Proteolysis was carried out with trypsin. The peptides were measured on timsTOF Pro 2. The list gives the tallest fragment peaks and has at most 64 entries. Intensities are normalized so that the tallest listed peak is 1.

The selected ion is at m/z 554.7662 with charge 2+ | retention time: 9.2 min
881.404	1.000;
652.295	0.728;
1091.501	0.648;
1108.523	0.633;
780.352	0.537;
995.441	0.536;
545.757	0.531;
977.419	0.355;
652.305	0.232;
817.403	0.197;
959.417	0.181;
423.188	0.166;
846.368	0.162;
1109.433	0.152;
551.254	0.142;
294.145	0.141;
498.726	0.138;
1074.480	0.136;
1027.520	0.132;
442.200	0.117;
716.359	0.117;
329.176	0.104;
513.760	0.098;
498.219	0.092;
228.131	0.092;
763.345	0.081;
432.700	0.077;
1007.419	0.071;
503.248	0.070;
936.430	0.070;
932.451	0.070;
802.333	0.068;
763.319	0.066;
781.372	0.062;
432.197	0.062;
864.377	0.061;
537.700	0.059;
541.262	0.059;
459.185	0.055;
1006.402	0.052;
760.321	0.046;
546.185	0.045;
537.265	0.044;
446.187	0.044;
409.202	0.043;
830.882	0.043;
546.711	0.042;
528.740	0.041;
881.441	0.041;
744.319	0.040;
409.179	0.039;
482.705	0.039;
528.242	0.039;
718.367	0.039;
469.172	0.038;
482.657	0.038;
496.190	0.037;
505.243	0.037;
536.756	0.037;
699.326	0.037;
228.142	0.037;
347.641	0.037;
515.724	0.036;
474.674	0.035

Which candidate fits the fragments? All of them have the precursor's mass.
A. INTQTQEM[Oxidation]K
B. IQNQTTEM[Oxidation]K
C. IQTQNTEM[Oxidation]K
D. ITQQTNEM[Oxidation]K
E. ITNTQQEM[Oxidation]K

A (INTQTQEM[Oxidation]K).

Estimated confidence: very strong
Fragment assignments: 294.145 [y2], 423.188 [y3], 551.254 [y4], 652.295 [y5], 780.352 [y6], 881.404 [y7], 995.441 [y8], 498.219 [y8^2], 228.131 [b2], 329.176 [b3], 763.319 [y6-17], 817.403 [y7-64], 864.377 [y7-17], 432.197 [y7-18^2], 432.700 [y7-17^2], 977.419 [y8-18], 541.262 [b5-17], 545.757 [precursor-18^2], 1108.523 [precursor]